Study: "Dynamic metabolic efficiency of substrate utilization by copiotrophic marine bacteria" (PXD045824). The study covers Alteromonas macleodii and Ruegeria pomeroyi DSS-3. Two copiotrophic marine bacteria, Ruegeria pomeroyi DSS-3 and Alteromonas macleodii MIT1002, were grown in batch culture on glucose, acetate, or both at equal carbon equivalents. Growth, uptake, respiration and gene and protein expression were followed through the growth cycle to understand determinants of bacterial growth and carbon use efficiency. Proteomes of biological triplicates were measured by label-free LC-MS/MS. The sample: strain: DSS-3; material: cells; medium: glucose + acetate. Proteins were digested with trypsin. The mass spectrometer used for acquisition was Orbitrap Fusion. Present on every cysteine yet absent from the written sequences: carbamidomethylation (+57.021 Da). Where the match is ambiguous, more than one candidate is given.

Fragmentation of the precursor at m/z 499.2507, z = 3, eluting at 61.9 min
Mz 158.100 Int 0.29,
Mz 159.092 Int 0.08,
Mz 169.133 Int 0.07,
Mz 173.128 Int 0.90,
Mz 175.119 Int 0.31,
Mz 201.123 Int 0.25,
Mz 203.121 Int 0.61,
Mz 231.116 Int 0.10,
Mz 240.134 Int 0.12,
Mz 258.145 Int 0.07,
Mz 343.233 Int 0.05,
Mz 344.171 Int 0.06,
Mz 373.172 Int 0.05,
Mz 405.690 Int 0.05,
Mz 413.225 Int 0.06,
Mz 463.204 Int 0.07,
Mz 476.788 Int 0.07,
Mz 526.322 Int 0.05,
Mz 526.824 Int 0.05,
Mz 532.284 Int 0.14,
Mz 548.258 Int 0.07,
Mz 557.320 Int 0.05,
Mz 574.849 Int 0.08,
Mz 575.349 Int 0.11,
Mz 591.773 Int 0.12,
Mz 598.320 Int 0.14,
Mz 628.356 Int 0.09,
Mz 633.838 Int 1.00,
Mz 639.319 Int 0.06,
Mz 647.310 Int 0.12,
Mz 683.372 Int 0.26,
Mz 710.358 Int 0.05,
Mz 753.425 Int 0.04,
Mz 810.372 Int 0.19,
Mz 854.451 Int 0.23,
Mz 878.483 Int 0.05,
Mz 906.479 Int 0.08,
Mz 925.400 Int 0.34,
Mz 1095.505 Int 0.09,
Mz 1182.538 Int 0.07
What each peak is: 175.119 [y(1) +R]; 532.284 [y(4) +NKD]; 647.310 [y(5) +D]; 810.372 [y(6) +Y]; 405.690 [y(6)^2]; 925.400 [y(7) +D]; 463.204 [y(7)^2]; 1095.505 [y(9) +GI]; 548.258 [y(9)^2]; 1182.538 [y(10) +S]; 591.773 [y(10)^2]; 201.123 [b(2) +TV]; 173.128 [a(2)]; 240.134 [internal LSG-H2O]; 258.145 [internal LSG]; 373.172 [internal SGID]
Matches:
1) TVLSGIDYDNKDR [0.99]
PTMs: none
Chemical formula: C63H102N18O24
Calculated monoisotopic mass: 1494.7314 Da
Mass error: -0.8 ppm